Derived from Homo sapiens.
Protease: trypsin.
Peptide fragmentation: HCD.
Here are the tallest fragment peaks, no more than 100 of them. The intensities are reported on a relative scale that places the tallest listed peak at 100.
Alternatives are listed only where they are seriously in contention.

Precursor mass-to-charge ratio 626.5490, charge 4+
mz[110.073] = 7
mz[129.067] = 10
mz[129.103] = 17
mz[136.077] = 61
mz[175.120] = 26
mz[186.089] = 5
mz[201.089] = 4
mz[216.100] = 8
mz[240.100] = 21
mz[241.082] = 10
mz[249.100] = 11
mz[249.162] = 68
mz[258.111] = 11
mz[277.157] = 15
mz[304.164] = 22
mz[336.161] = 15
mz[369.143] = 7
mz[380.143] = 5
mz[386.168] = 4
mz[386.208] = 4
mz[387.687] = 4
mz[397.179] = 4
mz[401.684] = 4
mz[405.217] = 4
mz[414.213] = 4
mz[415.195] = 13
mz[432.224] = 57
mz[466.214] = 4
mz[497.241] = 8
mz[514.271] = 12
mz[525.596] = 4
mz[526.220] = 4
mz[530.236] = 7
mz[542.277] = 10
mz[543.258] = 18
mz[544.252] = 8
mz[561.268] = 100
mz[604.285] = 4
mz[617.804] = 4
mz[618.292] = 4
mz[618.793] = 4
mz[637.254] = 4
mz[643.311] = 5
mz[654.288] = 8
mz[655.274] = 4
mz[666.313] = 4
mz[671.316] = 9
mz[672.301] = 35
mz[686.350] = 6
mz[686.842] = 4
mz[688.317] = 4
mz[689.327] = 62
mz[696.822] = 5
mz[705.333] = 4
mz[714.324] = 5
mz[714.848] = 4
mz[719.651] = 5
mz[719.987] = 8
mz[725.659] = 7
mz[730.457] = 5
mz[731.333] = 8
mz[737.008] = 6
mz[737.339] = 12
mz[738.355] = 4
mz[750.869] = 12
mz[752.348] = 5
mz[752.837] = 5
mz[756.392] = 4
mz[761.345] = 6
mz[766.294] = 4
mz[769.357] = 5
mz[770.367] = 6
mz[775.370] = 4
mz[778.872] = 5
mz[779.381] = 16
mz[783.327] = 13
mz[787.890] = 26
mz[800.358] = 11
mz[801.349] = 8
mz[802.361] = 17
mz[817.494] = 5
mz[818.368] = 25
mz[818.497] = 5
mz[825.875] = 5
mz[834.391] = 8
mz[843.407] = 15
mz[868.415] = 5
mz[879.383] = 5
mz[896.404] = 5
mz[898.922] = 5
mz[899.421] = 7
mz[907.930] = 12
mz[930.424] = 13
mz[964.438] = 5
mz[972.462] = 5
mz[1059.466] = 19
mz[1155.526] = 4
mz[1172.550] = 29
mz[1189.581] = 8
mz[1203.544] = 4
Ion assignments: 110.073 imm H; 136.077 imm Y; 175.120 y1; 186.089 int(GQ); 201.089 int(AQ(deam)); 240.100 int(EQ-H2O); 249.162 a2; 258.111 int(EQ); 277.157 b2; 304.164 y2; 336.161 y5-H2O++; 386.168 int(QEQ); 386.208 int(KAQ(deam)G); 401.684 b6++; 405.217 b3; 414.213 y3-H2O; 415.195 y3-NH3; 432.224 y3; 530.236 b8++; 542.277 b4; 543.258 y4-H2O; 561.268 y4; 666.313 y11++; 671.316 y5-H2O; 672.301 y5-NH3; 686.350 b11++; 689.327 y5; 750.869 b12++; 770.367 b13-H2O++; 778.872 y13-NH3++; 779.381 b13++; 800.358 y6-H2O; 801.349 y6-NH3; 802.361 b6; 818.368 y6; 843.407 b14++; 898.922 b15-H2O++; 899.421 b15-NH3++; 907.930 b15++; 930.424 b7; 1059.466 b8; 1155.526 b9-NH3; 1172.550 b9; 1203.544 y10
Proposed peptide: YIQHMEQELKAQ(deam)GQEQEQER
Confidence in the match: high, 98%
Molecular formula: C104H163N31O39S | Monoisotopic mass: 2502.1445 Da | Precursor mass error: +8.9 ppm | Matched intensity: 69% | Backbone bonds with an ion: 17 of 19 | Protein match: E3 ubiquitin-protein ligase RNF25 (RNF25, Q96BH1) | Location: 165-184 | Organism: Homo sapiens